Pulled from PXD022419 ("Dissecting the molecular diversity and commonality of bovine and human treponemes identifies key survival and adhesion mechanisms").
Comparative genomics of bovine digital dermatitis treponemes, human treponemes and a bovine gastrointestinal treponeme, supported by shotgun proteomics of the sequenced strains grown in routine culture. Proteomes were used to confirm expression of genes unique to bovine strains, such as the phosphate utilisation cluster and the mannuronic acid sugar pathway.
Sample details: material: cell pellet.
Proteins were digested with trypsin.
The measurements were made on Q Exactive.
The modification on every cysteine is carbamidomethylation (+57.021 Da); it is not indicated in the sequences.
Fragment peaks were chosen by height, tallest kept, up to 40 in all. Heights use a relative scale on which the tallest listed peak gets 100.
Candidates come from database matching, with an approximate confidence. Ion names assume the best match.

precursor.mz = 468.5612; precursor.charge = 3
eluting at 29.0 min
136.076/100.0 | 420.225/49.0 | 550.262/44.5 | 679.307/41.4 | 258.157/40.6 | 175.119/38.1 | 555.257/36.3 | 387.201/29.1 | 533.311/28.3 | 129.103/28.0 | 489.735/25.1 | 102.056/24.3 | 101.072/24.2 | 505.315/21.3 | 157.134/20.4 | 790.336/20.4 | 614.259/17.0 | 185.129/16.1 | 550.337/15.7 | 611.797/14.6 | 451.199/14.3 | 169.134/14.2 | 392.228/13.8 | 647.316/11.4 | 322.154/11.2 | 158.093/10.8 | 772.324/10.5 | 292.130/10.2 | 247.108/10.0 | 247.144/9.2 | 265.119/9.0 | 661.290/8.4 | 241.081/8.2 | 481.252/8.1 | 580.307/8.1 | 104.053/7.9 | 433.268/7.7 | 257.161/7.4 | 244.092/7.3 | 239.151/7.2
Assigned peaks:
y(1): 175.119
y(2): 322.154
y(3): 451.199
y(4): 614.259
b(3): 257.161
b(4): 420.225
b(5): 533.311
y(1)-NH3: 158.093
y(4)-CH4SO: 550.262
y(5)-CH4SO: 679.307
b(3)-H2O: 239.151
b(5)-H2O++: 258.157
b(7)-NH3++: 387.201
a(4): 392.228
a(5): 505.315
int(GAY): 292.130
Q immonium: 101.072
E immonium: 102.056
M immonium: 104.053
Y immonium: 136.076
Rank 1: KGAYLQEYEM(+15.99)R
ID confidence: secure, 99%
Theoretical neutral mass: 1402.6551 Da; Precursor mass error: +4.7 ppm; Backbone bonds with an ion: 7 of 10; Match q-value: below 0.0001; Protein: S-adenosyl-l-methionine hydroxide adenosyltransferase C-terminal domain-containing protein (HMPREF9195_00383, A0AA87TH62); Position in protein: 134-144; Order not fixed by the main ion series: K1-A3, Q6-E7